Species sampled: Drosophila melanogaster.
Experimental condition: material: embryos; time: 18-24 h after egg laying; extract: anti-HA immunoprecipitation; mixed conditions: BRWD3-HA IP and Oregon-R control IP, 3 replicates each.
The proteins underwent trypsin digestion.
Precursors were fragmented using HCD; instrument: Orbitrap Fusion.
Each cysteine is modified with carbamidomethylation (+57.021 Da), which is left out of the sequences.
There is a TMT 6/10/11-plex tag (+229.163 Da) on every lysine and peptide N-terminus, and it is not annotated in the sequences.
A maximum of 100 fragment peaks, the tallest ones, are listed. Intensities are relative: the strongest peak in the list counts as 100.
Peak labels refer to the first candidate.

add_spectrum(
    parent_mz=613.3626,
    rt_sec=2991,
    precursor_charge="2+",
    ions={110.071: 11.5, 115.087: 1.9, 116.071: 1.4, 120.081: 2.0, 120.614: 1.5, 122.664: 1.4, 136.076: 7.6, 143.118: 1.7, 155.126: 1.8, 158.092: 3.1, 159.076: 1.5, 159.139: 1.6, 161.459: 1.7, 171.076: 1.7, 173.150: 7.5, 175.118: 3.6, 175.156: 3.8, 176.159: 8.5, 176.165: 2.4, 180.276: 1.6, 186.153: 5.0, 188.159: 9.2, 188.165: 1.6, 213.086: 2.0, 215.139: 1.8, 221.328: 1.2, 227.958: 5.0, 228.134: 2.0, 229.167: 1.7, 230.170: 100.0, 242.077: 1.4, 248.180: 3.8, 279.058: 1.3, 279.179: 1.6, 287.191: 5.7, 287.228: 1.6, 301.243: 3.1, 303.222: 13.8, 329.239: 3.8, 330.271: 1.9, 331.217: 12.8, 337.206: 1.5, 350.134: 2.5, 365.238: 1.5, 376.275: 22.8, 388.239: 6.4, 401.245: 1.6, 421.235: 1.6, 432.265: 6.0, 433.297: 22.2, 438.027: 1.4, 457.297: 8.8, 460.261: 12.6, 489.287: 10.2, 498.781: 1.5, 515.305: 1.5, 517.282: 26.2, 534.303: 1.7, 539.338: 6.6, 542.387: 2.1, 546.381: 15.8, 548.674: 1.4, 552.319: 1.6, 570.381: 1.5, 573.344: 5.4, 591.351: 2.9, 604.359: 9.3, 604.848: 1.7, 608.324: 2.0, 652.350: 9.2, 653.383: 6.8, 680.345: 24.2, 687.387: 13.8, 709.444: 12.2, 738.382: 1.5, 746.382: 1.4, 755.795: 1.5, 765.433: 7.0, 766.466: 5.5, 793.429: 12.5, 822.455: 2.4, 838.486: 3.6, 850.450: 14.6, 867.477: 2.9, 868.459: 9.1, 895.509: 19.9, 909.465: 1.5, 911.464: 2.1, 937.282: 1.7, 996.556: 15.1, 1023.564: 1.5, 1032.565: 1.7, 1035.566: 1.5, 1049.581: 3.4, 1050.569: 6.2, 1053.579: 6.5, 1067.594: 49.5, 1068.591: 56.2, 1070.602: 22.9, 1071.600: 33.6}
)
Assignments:
y1 376.275
y2 433.297
y3 546.381
y4 709.444
y5 838.486
y6 895.509
b1 331.217
b2 388.239
b3 517.282
b4 680.345
b5 793.429
b6 850.450
a1 303.222
a3 489.287
a4 652.350
a5 765.433
a6 822.455
parent-H2O^2 604.359
parent-NH3^2 604.848
internal-GEY 350.134
immonium Y 136.076
whole tag 230.170
Candidate: TGEYLGK (secure, 99%)
Modifications: only the fixed ones
Formula: C50[13C]8H94N10[15N]2O16
Share of listed intensity explained: 46%
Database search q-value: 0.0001
Species: Drosophila melanogaster